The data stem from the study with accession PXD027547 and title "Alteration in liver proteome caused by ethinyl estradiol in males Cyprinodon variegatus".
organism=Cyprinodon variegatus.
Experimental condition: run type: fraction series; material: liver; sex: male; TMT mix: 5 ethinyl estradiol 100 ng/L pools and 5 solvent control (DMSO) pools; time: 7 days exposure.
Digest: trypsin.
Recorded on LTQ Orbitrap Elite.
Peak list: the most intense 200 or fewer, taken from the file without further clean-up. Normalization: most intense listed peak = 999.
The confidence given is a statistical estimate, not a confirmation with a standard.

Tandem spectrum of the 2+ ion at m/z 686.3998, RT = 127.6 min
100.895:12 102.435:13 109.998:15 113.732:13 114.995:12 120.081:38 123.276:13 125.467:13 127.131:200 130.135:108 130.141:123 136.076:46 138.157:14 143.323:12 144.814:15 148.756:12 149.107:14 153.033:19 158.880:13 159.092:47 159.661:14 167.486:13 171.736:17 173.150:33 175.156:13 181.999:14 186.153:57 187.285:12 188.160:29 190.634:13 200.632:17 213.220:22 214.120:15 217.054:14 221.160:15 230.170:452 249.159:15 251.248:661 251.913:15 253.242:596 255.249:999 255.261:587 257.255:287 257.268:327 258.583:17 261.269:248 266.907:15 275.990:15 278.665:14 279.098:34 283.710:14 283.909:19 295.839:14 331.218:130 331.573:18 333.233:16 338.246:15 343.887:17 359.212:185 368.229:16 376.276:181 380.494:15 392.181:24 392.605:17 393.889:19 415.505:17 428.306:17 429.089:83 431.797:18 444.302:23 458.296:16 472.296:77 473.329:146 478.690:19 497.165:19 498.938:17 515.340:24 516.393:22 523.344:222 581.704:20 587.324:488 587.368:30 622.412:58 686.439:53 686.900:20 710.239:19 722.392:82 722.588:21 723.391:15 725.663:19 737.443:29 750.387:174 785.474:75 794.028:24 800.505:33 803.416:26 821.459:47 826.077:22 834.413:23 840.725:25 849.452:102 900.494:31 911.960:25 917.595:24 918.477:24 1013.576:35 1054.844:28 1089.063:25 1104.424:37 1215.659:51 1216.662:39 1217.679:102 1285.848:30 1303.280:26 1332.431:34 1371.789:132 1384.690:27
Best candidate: [TMT6plex]-ELDYVFK[TMT6plex]
Certainty: 99%
Mods: a TMT 6/10/11-plex tag on the N-terminus and a TMT 6/10/11-plex tag on K7
Formula: C60[13C]8H104N10[15N]2O17
Precursor error: -0.1 ppm
Matched intensity: 35%
Bond coverage: 6 of 6
From protein: Uroporphyrinogen decarboxylase (A0A3Q2CIS0)
Species: Cyprinodon variegatus
Precursor neutral mass: 1370.785 Da
Residues the ladder does not order: none
Peak assignments: 120.081: immonium F, 127.131: tag reporter, 130.135: tag reporter, 130.141: tag reporter, 136.076: immonium Y, 230.170: whole tag, 331.218: a1, 359.212: b1, 376.276: y1, 392.181: int LDY, 444.302: a2, 472.296: b2, 523.344: y2, 587.324: b3, 622.412: y3, 722.392: a4, 723.391: a4 M+1, 750.387: b4, 785.474: y4, 821.459: a5, 849.452: b5, 900.494: y5, 1013.576: y6, 1371.789: p